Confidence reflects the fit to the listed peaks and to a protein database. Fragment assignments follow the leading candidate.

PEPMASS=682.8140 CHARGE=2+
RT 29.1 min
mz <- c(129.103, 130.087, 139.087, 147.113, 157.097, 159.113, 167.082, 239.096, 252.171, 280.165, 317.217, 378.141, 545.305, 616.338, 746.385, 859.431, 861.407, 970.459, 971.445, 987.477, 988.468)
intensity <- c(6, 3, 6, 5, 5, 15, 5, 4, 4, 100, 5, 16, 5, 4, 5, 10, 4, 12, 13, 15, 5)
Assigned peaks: 147.113 y1 +K, 317.217 y3 +GL, 545.305 y5 +NN, 616.338 y6 +A, 859.431 y8 +NE, 987.477 y9 +Q, 378.141 b3 +S[Phospho]PI, 129.103 y1-H2O, 130.087 y1-NH3, 970.459 y9-NH3, 167.082 b2-H3PO4, 280.165 b3-H3PO4
Hits:
1) S[Phospho]PIQNEANNGLK (confidence 0.99)
Modifications: phosphorylation on S1; Theoretical neutral mass: 1363.6133 Da; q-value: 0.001; Residues whose order the peaks leave open: S1-I3, N5-E6, G10-L11

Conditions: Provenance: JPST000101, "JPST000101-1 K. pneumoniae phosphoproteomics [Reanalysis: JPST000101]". The sample was sourced from Klebsiella pneumoniae. The sample: extract: phosphopeptide enrichment. The peptides result from digestion with trypsin. Measurements were performed with TripleTOF 5600 as the instrument.